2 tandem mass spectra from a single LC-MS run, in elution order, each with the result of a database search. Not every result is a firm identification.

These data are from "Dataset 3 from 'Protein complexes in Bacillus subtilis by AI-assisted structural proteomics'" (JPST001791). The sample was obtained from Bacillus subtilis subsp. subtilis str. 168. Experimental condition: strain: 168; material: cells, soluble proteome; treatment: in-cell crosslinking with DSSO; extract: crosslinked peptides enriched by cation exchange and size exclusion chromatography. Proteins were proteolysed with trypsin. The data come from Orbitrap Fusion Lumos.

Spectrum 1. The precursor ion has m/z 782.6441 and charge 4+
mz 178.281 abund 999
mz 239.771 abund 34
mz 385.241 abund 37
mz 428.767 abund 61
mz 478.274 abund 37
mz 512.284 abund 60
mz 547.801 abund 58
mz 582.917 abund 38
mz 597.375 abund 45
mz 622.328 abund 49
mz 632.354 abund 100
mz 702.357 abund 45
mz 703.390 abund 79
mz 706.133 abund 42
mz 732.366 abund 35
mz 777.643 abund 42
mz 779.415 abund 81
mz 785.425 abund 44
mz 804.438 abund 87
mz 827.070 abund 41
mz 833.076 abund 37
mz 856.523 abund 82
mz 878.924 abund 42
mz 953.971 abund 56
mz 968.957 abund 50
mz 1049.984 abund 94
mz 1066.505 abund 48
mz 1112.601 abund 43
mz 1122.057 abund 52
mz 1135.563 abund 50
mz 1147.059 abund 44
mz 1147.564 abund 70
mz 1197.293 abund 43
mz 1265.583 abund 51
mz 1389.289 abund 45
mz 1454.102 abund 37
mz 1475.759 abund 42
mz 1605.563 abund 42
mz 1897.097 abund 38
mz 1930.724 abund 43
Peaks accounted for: no ion series assigned
Putative peptide: not identified

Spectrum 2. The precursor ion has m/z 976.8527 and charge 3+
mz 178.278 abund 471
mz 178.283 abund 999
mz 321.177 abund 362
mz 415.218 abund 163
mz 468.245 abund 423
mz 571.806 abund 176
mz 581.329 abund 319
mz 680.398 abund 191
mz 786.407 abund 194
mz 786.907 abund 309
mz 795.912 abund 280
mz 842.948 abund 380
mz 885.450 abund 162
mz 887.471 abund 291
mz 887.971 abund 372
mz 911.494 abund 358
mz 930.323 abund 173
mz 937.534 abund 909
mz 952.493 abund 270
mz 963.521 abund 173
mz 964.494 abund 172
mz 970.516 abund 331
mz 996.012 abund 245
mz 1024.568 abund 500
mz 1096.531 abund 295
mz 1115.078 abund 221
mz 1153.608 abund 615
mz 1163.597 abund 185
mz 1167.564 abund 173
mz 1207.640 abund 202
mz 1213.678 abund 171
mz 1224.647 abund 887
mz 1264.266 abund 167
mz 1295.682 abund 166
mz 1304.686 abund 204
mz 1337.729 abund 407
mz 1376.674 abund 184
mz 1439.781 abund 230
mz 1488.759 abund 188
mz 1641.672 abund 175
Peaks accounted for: no ion series assigned
Putative peptide: unassigned
Seems to contain ions of: KAEQANVGITFSEITLAESGTVVLFSSK (3+, m/z 976.18): y3 321.177; y4 468.245; y5 581.329; y6 680.398; b9 911.494; y9 937.534; y10 1024.568; y11 1153.608; y12 1224.647; y13 1337.729